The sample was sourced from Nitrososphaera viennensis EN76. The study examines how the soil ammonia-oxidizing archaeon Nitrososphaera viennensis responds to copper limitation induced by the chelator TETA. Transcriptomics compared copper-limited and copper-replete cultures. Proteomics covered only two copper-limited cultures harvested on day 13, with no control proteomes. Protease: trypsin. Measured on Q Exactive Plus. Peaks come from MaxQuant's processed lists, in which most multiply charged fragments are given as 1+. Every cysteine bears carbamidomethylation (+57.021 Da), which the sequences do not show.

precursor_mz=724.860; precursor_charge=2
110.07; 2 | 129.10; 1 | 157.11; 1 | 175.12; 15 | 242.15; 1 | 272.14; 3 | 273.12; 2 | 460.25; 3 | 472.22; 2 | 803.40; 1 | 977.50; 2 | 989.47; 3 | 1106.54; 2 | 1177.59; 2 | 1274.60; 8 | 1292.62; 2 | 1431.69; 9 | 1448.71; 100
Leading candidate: RDAEAFLGEAVDR [0.99]
Elemental formula: C61H97N19O22
Calculated monoisotopic mass: 1447.7056 Da
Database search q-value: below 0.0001
Measured neutral mass: 1447.705 Da
Residues the ladder does not order: A5-L7, G8-E9, A10-D12
Assignments: y1-H2O 157.11 | y1 175.12 | b2 272.14 | y2-NH3 273.12 | y4 460.25 | b4 472.22 | b7 803.40 | y9 977.50 | b9 989.47 | y10 1106.54 | y11 1177.59 | b12 1274.60 | y12 1292.62 | precursor 1448.71